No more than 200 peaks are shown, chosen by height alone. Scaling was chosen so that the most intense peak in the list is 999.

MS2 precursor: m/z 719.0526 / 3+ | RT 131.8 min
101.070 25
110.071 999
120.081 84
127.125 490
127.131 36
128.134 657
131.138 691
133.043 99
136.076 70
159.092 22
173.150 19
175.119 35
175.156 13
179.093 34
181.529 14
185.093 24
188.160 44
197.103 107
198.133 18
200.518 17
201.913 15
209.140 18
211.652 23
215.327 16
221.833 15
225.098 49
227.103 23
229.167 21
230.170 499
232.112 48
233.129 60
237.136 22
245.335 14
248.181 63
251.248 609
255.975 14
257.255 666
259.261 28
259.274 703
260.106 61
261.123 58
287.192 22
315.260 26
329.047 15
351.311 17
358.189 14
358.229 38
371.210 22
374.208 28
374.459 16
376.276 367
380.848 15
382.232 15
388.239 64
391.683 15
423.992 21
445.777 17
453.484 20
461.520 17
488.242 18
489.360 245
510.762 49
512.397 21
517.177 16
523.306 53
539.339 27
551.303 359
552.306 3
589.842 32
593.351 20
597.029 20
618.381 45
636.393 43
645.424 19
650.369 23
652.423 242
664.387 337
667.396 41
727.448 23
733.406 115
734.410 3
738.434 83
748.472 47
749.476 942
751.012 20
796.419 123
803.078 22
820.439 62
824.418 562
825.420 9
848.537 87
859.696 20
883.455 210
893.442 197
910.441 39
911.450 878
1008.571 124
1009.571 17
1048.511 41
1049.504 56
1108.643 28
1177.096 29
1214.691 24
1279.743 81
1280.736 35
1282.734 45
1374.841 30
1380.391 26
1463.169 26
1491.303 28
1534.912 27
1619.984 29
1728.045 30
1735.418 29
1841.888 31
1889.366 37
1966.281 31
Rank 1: [TMT6plex]-GTYLC[Carbamidomethyl]SHVC[Carbamidomethyl]VPYLK[TMT6plex]
Assignment confidence: firm
Modifications: a TMT 6/10/11-plex tag on the N-terminus, carbamidomethylation on C5, carbamidomethylation on C9 and a TMT 6/10/11-plex tag on K14
Monoisotopic mass: 2154.1371 Da
Precursor error: -0.5 ppm
Share of listed intensity explained: 68%
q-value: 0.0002
Protein's organism: Mytilus galloprovincialis
Precursor neutral mass: 2154.136 Da
Order not fixed by the main ion series: none
What each peak is: y1 376.276, y2 489.360, y3 652.423, y4 749.476, y5 848.537, y6 1008.571, b1 287.192, b2 388.239, b3 551.303, b4 664.387, b5 824.418, b6 911.450, b7 1048.511, b6-18 893.442, a3 523.306, a4 636.393, a5 796.419, a6 883.455, SH-28 internal 197.103, HV-28 internal 209.140, SH internal 225.098, VC[Carbamidomethyl]-28 internal 232.112, PY-28 internal 233.129, HV internal 237.136, VC[Carbamidomethyl] internal 260.106, PY internal 261.123, PYL internal 374.208, Imm-H 110.071, Imm-C(cam) 133.043, Imm-Y 136.076, cleaved tag 230.170, reporter ion 127.125, reporter ion 127.131, reporter ion 128.134, reporter ion 131.138, b3 iso1 552.306, b5 iso1 825.420, y6 iso1 1009.571

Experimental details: The material is from Mytilus galloprovincialis. Mediterranean mussels were exposed for 7 and 28 days to seawater (control), an acetone solvent control, or 10 µg/L of the flame retardant TDCPP, and their gill proteomes were compared. Gill protein pools from the six treatments were labelled with TMT 6-plex, with one pool per treatment in each of three multiplexed experiments. Each experiment was split into eight high-pH reversed-phase fractions. The sample: run type: fraction series; material: gills; mixed conditions: control, solvent control (acetone) and TDCPP 10 µg/L at 7 and 28 days; extract: high pH reversed-phase peptide fraction; fraction: fraction 7. The protease here was trypsin. The mass spectrometer was LTQ Orbitrap Elite.